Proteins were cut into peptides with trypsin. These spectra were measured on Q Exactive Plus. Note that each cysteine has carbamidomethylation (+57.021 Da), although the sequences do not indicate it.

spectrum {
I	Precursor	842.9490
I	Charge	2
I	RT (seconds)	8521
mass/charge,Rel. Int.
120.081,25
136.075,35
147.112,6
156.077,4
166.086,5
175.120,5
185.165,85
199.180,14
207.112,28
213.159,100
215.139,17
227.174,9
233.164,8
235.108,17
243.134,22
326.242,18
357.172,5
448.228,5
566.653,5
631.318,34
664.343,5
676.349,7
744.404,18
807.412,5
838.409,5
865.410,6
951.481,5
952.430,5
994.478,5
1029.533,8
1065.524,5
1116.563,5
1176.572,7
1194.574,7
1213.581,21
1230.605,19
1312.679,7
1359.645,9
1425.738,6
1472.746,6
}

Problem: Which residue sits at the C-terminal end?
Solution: Phenylalanine, symbol F.

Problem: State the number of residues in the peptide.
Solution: Number of residues: 15.

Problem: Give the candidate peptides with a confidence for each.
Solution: VLLENSGLDIHQSLF (prob. 99%)

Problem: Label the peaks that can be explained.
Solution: b2 213.16; a2 185.17; y5 631.32; F immonium 120.08; internal-LE 243.13; y11-NH3 1213.58; y11 1230.61; y6 744.40; b3 326.24; internal-LE-CO 215.14; internal-LL-CO 199.18; y12 1359.65; internal-LL 227.17; y9 1029.53; y13 1472.75; y10 1116.56; y1 166.09